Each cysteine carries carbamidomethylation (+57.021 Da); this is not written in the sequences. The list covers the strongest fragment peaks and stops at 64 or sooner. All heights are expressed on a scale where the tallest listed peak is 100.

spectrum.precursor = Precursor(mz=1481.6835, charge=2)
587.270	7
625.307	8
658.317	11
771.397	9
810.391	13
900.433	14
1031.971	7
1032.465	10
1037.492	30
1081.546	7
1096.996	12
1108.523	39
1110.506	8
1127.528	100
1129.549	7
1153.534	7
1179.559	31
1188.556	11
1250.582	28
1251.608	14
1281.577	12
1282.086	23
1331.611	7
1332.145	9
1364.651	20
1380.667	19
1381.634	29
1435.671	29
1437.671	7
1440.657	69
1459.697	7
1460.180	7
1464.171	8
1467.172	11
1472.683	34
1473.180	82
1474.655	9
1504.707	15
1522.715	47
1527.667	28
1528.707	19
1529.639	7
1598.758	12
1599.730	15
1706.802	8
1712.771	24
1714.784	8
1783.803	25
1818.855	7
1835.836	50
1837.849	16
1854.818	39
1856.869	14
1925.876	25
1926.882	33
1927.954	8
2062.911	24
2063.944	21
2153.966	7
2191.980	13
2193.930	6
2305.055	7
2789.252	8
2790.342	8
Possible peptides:
#1 SDVVGEALEHAAANASPSEPGYGQTYWR (secure)
Modified residues: none
Error: -0.2 ppm
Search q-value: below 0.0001
Neutral mass: 2961.352 Da
Interpreted peaks: b6 at 587.270, y4 at 625.307, b7 at 658.317, b8 at 771.397, y6 at 810.391, b9 at 900.433, y19++ at 1031.971, y19++ iso1 at 1032.465, b10 at 1037.492, b23-NH3++ at 1096.996, b11 at 1108.523, y9-NH3 at 1110.506, y9 at 1127.528, b12 at 1179.559, y22++ at 1188.556, b13 at 1250.582, y24++ at 1281.577, y24++ iso1 at 1282.086, b14 at 1364.651, y26++ at 1380.667, b15 at 1435.671, y12 at 1440.657, precursor-H2O++ at 1472.683, precursor-NH3++ at 1473.180, b16-H2O at 1504.707, b16 at 1522.715, y13 at 1527.667, b18 at 1706.802, y15 at 1712.771, y16 at 1783.803, b19 at 1835.836, y17-NH3 at 1837.849, y17 at 1854.818, y18 at 1925.876, y18 iso1 at 1926.882, y19 at 2062.911, y20 at 2191.980, y21 at 2305.055

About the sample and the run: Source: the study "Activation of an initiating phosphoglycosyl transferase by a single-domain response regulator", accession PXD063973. Taxon: Myxococcus xanthus DK 1622. Conditions of this sample: strain: DK1622 background; material: cells. Digestion: trypsin. Spectra were acquired by HCD fragmentation; the instrument was Orbitrap Exploris 480.